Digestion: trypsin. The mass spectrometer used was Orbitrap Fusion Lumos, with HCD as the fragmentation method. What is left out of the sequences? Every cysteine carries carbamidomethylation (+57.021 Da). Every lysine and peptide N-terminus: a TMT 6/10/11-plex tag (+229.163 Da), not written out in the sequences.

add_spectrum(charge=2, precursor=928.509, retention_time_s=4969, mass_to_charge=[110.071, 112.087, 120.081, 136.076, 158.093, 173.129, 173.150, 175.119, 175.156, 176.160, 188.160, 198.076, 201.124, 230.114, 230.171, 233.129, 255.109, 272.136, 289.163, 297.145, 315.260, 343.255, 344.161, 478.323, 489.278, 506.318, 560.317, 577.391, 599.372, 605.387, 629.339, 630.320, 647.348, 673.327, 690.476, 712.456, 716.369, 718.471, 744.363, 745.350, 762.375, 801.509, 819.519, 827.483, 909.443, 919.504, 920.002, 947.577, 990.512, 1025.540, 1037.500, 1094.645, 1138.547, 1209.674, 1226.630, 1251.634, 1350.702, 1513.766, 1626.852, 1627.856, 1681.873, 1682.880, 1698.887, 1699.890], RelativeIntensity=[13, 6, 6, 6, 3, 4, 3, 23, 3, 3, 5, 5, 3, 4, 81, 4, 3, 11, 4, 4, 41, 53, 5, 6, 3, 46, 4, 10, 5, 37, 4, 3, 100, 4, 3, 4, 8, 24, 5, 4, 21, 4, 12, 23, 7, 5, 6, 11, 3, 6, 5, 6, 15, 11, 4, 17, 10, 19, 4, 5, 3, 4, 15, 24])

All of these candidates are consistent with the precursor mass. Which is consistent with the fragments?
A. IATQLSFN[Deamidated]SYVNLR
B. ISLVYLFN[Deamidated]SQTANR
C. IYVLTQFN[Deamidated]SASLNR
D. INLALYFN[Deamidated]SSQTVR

C fits best. b and y ions matched to peaks: 4 for A, 5 for B, 20 for C and 4 for D.

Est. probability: 0.99
Annotation: 175.119 y1+ +R; 289.163 y2+ +N; 489.278 y4+ +SL; 560.317 y5+ +A; 647.348 y6+ +S; 762.375 y7+ +N[Deamidated]; 909.443 y8+ +F; 1037.500 y9+ +Q; 1138.547 y10+ +T; 1251.634 y11+ +L; 1350.702 y12+ +V; 1513.766 y13+ +Y; 343.255 b1+ +I; 506.318 b2+ +Y; 605.387 b3+ +V; 718.471 b4+ +L; 819.519 b5+ +T; 947.577 b6+ +Q; 1094.645 b7+ +F; 1209.674 b8+ +N[Deamidated]; 158.093 y1-NH3+; 272.136 y2-NH3+; 629.339 y6-H2O+; 630.320 y6-NH3+; 744.363 y7-H2O+; 745.350 y7-NH3+; 801.509 b5-H2O+; 315.260 a1+; 478.323 a2+; 577.391 a3+; 690.476 a4+; 919.504 prec-H2O++; 920.002 prec-NH3++; 173.129 SL-CO internal; 201.124 SL internal; 230.114 TQ internal; 112.087 imm(R-NH3); 120.081 imm(F); 136.076 imm(Y); 230.171 whole tag